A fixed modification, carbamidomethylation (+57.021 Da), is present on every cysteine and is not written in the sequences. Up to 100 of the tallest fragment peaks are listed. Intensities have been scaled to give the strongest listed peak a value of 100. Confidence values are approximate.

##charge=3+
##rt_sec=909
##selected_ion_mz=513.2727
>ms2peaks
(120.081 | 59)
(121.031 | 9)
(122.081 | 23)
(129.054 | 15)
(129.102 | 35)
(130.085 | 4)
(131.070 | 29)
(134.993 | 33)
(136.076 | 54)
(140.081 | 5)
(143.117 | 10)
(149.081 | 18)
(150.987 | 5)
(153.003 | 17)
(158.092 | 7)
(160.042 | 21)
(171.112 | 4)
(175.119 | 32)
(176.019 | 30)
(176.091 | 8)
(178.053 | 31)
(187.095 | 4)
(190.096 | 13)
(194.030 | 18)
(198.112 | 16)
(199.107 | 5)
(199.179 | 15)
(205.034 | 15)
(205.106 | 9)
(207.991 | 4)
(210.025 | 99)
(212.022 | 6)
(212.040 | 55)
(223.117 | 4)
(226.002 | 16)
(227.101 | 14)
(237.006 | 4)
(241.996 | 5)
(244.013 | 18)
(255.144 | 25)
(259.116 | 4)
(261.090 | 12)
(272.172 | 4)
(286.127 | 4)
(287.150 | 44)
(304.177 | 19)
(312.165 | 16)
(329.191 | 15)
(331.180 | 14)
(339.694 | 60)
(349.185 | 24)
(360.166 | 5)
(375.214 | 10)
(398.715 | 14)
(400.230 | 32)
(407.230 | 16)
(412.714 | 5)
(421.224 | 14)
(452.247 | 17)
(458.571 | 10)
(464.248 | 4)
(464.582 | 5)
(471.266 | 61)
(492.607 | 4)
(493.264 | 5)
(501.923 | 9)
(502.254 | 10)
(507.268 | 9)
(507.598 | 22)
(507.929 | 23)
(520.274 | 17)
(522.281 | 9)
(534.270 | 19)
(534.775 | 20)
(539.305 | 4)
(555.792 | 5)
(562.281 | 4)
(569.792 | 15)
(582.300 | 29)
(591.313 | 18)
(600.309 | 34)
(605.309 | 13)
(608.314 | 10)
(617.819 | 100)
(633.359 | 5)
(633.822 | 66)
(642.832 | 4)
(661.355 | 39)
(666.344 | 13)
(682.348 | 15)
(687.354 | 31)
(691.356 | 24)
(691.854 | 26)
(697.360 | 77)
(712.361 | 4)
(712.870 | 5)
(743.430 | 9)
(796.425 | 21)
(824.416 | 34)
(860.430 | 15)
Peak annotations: 175.119 y1+ +R; 272.172 y2+ +P; 329.191 y3+ +G; 400.230 y4+ +A; 471.266 y5+ +A; 600.309 y6+ +E; 697.360 y7+ +P; 349.185 y7++; 860.430 y8+ +Y; 582.300 y10++ +FR; 617.819 y11++ +A; 464.248 y12+++ +R; 304.177 b2+ +FR; 375.214 b3+ +A; 522.281 b4+ +F; 339.694 b5++ +R; 421.224 b6++ +Y; 534.270 b8++ +PE; 569.792 b9++ +A; 605.309 b10++ +A; 633.822 b11++ +G; 682.348 b12++ +P; 158.092 y1-NH3+; 255.144 y2-NH3+; 312.165 y3-NH3+; 687.354 y12-NH3++; 287.150 b2-NH3+; 661.355 b5-NH3+; 331.180 b5-NH3++; 824.416 b6-NH3+; 412.714 b6-NH3++; 507.268 prec-H2O+++; 507.598 prec-NH3+++; 199.107 internal PE-CO; 227.101 internal PE; 120.081 F immonium; 136.076 Y immonium; 464.582 y12+++ iso1; 507.929 prec-NH3+++ iso1; 534.775 b8++ iso1
Ranking:
1. FRAFRYPEAAGPR (high, 99%)
Formula: C71H104N22O17 | Calculated mass: 1536.7950 Da | Precursor mass error: +0.8 ppm | Bonds covered: 12 of 12 | Measured neutral mass: 1536.796 Da | Order not shown by the fragments: none

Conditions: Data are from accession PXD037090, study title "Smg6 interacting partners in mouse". Source organism: Mus musculus. Experimental condition: material: testis lysate; treatment: immunoprecipitation with anti-SMG6. The protease here was trypsin. Acquisition: HCD on LTQ Orbitrap Elite.